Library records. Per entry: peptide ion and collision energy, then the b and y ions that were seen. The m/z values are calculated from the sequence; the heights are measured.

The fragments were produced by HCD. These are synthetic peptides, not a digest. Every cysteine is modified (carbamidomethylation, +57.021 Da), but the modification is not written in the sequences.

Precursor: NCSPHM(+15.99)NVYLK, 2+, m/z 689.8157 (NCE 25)
147.113 30 y1
260.197 33 y2
275.081 100 b2
362.113 32 b3
423.260 21 y3
460.737 18 y7^2+
478.689 11 b8^2+
509.263 22 y8^2+
552.779 26 y9^2+
560.221 14 b9^2+
632.794 36 y10^2+
636.372 11 y5
920.466 14 y7
956.371 14 b8
1017.519 76 y8
1104.551 45 y9
1119.435 19 b9
1232.519 17 b10

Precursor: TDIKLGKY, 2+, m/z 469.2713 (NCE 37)
182.081 74 y1
217.082 100 b2
304.692 13 y5^2+
310.176 40 y2
330.166 14 b3
361.234 13 y6^2+
367.198 70 y3
378.734 3 b7^2+
418.747 7 y7^2+
458.261 6 b4
480.282 79 y4
571.345 24 b5
608.377 99 y5
628.366 10 b6
721.461 38 y6
756.461 2 b7
836.488 15 y7

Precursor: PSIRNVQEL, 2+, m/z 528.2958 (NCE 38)
132.102 74 y1
185.092 35 b2
261.145 2 y2
284.664 25 b5^2+
298.176 2 b3
334.198 27 b6^2+
398.227 35 b7^2+
454.277 24 b4
462.749 6 b8^2+
568.320 88 b5
667.389 100 b6
758.416 21 y6
795.447 93 b7
871.500 26 y7
924.490 36 b8
958.532 77 y8

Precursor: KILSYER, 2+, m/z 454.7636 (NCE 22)
175.119 5 y1
242.186 9 b2
355.270 4 b3
467.225 4 y3
554.257 21 y4
667.341 100 y5
734.408 2 b6
780.425 57 y6

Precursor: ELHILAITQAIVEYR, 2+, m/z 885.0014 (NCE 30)
175.119 7 y1
243.134 1 b2
338.182 15 y2
380.193 100 b3
467.225 8 y3
493.277 52 b4
566.293 9 y4
606.361 29 b5
677.398 32 b6
679.377 6 y5
750.414 12 y6
763.938 36 y13^2+
790.482 14 b7
820.480 3 y14^2+
878.473 14 y7
891.530 4 b8
979.521 48 y8
1019.588 2 b9
1090.625 5 b10
1092.605 39 y9
1163.642 67 y10
1203.710 3 b11
1276.726 84 y11
1302.778 3 b12
1389.810 28 y12
1431.821 2 b13
1526.869 2 y13

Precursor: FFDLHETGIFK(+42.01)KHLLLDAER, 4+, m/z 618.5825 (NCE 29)
175.119 13 y1
295.144 14 b2
375.199 15 y3
410.171 9 b3
471.273 10 y11^3+
483.772 13 y8^2+
490.226 12 y4
547.819 5 y9^2+
561.658 1 y14^3+
603.310 22 y5
604.672 2 y15^3+
632.872 10 y10^2+
650.358 44 y16^3+
660.314 2 b5
661.368 5 b16^3+
688.053 27 y17^3+
706.406 29 y11^2+
716.394 21 y6
726.395 100 y18^3+
762.948 4 y12^2+
775.418 83 y19^3+
791.459 16 y13^2+
829.478 14 y7
841.983 26 y14^2+
878.464 2 b14^2+
906.504 18 y15^2+
947.426 8 b8
966.537 15 y8
975.034 2 y16^2+
1060.510 4 b9
1094.632 6 y9

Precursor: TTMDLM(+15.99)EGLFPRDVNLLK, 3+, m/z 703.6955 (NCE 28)
147.113 12 y1
203.103 51 b2
260.197 9 y2
373.281 1 y3
449.170 9 b4
477.790 3 y8^2+
551.324 9 y9^2+
562.254 1 b5
586.392 5 y5
607.866 2 y10^2+
700.898 23 y12^2+
774.416 44 y13^2+
830.958 41 y14^2+
888.472 86 y15^2+
925.445 1 b16^2+
953.992 100 y16^2+
1004.516 6 y17^2+
1101.641 3 y9

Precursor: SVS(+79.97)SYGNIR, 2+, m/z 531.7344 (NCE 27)
175.119 10 y1
187.108 50 b2
288.203 5 y2
311.669 4 y5^2+
354.106 12 b3
402.246 6 y3
459.267 65 y4
488.218 10 y8^2+
622.331 51 y5
709.363 40 y6
876.361 100 y7

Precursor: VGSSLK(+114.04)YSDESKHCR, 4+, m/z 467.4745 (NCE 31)
157.097 13 b2
175.119 7 y1
236.608 6 y3^2+
244.129 3 b3
335.150 9 y2
344.171 13 y5^2+
408.693 13 y6^2+
444.245 4 b5
466.206 17 y7^2+
472.209 29 y3
475.218 4 y10^3+
509.722 58 y8^2+
512.912 9 y11^3+
541.923 14 y12^3+
564.926 8 b14^3+
570.934 16 y13^3+
589.941 14 y14^3+
591.254 100 y9^2+
600.303 7 y4
686.383 3 b6
687.336 10 y5
712.323 42 y10^2+
768.865 12 y11^2+
812.381 10 y12^2+
816.378 4 y6
931.405 7 y7
1018.437 6 y8
1181.500 3 y9

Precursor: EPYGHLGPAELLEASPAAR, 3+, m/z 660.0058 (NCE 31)
175.119 8 y1
207.627 8 y4^2+
246.156 2 y2
251.143 3 y5^2+
317.193 4 y3
407.725 1 y8^2+
414.246 36 y4
461.725 4 b9^2+
501.278 45 y5
526.246 6 b10^2+
572.315 74 y6
582.788 7 b11^2+
584.246 1 b5
639.330 2 b12^2+
697.330 3 b6
701.358 100 y7
754.352 3 b7
814.442 39 y8
876.457 3 y17^2+
922.442 5 b9
927.526 7 y9
1051.484 15 b10
1056.568 1 y10
1164.568 11 b11
1277.652 2 b12

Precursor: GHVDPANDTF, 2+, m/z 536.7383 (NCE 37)
166.086 63 y1
195.088 80 b2
253.622 6 b5^2+
267.134 20 y2
289.140 5 b6^2+
294.156 38 b3
346.162 3 b7^2+
403.675 5 b8^2+
409.183 100 b4
454.199 2 b9^2+
506.236 34 b5
577.273 39 b6
691.316 16 b7
806.343 22 b8
907.390 4 b9

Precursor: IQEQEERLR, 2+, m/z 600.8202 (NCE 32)
175.119 100 y1
242.150 85 b2
287.177 7 y4^2+
288.203 30 y2
371.193 29 b3
415.728 78 y6^2+
444.304 45 y3
480.249 28 y7^2+
499.251 7 b4
544.278 79 y8^2+
573.347 34 y4
628.294 11 b5
702.389 11 y5
757.336 5 b6
830.448 12 y6
913.437 31 b7
959.490 37 y7
1026.521 36 b8
1087.549 6 y8

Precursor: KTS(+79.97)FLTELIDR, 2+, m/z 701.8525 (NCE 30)
175.119 48 y1
230.150 44 b2
290.146 15 y2
397.148 10 b3
403.230 12 y3
516.314 25 y4
645.357 28 y5
657.301 11 b5
746.404 76 y6
859.488 54 y7
887.391 5 b7
1006.557 100 y8
1113.559 10 b9
1173.555 27 y9
1228.586 12 b10
1274.603 15 y10

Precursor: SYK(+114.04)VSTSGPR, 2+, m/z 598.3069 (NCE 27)
175.119 1 y1
251.103 7 b2
272.172 3 y2
329.193 8 y3
416.225 8 y4
473.259 82 y8^2+
493.241 62 b3
517.273 13 y5
554.791 13 y9^2+
592.309 25 b4
604.305 91 y6
679.341 3 b5
703.373 100 y7
867.421 3 b7
945.511 35 y8